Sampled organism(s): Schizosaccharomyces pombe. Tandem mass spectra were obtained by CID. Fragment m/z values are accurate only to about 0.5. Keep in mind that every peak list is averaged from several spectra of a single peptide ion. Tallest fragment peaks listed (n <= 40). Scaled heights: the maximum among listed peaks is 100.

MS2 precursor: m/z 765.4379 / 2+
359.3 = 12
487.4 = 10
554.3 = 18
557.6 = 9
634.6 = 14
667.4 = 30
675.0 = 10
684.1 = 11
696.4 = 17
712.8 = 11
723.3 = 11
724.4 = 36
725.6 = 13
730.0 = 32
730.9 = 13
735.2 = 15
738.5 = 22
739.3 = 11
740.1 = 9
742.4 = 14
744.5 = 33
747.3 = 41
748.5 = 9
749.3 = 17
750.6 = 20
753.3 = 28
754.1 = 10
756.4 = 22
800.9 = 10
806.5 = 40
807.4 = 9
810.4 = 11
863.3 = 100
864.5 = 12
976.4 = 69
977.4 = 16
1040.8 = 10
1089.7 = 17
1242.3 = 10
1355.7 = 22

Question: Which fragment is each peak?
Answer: 359.3: y3 +ALR, 487.4: y4 +Q, 749.3: y6 +DF, 806.5: y7 +G, 863.3: y8 +G, 976.4: y9 +I, 1089.7: y10 +I, 554.3: b5, 667.4: b6 +I, 724.4: b7 +G, 1355.7: b13, 696.4: a7, 756.4: precursor-H2O²⁺, 725.6: b7 isotope, 807.4: y7 isotope, 977.4: y9 isotope

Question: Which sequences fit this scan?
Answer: VDLLIIGGDFQALR (confident)

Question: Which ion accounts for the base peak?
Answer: Ion y8 is the peak at m/z 863.3: the last 8 residues (GGDFQALR), charge 1+.

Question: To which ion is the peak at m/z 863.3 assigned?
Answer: What appears at m/z 863.3 is y8, namely the last 8 residues (GGDFQALR), charge 1+.

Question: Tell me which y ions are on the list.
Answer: y3, y4, y6, y7, y8, y9 and y10.

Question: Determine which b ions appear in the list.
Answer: b5, b6, b7 and b13.